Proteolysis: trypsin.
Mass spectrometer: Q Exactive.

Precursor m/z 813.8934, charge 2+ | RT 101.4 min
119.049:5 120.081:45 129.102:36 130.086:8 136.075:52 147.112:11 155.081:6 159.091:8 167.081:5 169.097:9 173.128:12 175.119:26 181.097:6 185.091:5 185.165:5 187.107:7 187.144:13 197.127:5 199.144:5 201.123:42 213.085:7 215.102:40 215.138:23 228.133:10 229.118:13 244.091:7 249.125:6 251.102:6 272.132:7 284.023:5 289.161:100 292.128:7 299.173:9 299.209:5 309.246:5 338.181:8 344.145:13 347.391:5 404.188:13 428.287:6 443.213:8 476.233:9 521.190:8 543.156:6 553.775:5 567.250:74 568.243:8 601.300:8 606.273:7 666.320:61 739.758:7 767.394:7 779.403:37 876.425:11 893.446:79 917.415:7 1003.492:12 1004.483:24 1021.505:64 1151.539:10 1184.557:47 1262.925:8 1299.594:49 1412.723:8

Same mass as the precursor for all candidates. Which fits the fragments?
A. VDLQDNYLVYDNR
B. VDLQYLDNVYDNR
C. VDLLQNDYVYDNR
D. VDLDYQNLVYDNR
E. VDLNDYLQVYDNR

(D)
Matches among the b and y ions: 8 for A, 7 for B, 7 for C, 13 for D and 7 for E.

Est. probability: 0.99
Fragment annotation: 289.161 = y2, 893.446 = y7, 567.250 = y4, 1021.505 = y8, 666.320 = y5, 136.075 = immonium Y, 1299.594 = y10, 1184.557 = y9, 201.123 = int DL-28, 215.102 = b2, 779.403 = y6, 175.119 = y1, 1004.483 = y8-17, 229.118 = int DL, 344.145 = int DLD, 404.188 = y3, 1003.492 = y8-18, 876.425 = y7-17, 228.133 = int NL, 443.213 = b4, 292.128 = int YQ, 187.107 = a2, 606.273 = b5, 272.132 = y2-17